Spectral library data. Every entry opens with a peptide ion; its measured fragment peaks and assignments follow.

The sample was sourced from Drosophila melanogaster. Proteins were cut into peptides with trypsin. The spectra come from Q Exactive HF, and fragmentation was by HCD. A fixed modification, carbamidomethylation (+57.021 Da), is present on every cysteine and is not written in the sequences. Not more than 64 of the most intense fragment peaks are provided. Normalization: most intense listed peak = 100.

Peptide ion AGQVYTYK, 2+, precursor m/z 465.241
Mz 70.066 height 29
Mz 72.082 height 32 assignment V immonium
Mz 84.045 height 30 assignment Q-NH3 immonium
Mz 84.081 height 48 assignment K-NH3 immonium
Mz 86.097 height 100
Mz 88.040 height 5
Mz 101.071 height 45 assignment a2
Mz 102.055 height 7
Mz 104.053 height 15
Mz 110.072 height 29
Mz 112.113 height 14
Mz 113.107 height 6
Mz 115.087 height 6
Mz 120.081 height 12
Mz 129.066 height 12 assignment b2
Mz 129.102 height 45 assignment y1-H2O
Mz 130.087 height 32 assignment y1-NH3
Mz 136.076 height 22 assignment Y immonium
Mz 141.066 height 11
Mz 141.102 height 30
Mz 142.086 height 6
Mz 147.113 height 38 assignment y1
Mz 157.133 height 5
Mz 159.077 height 6
Mz 159.113 height 5
Mz 169.097 height 15
Mz 175.119 height 16
Mz 183.112 height 12
Mz 186.088 height 5
Mz 186.124 height 13
Mz 187.071 height 6
Mz 199.144 height 26
Mz 204.135 height 33
Mz 220.065 height 42
Mz 220.087 height 8
Mz 227.139 height 6
Mz 234.146 height 11
Mz 240.135 height 6
Mz 255.109 height 12
Mz 257.123 height 5 assignment b3
Mz 258.107 height 6
Mz 258.144 height 5
Mz 272.135 height 6
Mz 310.177 height 6 assignment y2
Mz 332.194 height 5
Mz 333.197 height 5
Mz 361.027 height 15
Mz 362.027 height 15
Mz 394.221 height 6
Mz 403.228 height 6
Mz 407.231 height 7
Mz 411.225 height 6 assignment y3
Mz 422.219 height 5
Mz 432.086 height 5
Mz 442.237 height 14
Mz 484.217 height 22
Mz 516.248 height 5
Mz 574.281 height 6 assignment y4
Mz 612.269 height 32
Mz 646.322 height 5
Mz 657.356 height 5
Mz 673.359 height 5 assignment y5
Mz 703.338 height 14
Mz 725.359 height 13
ID confidence: 0.99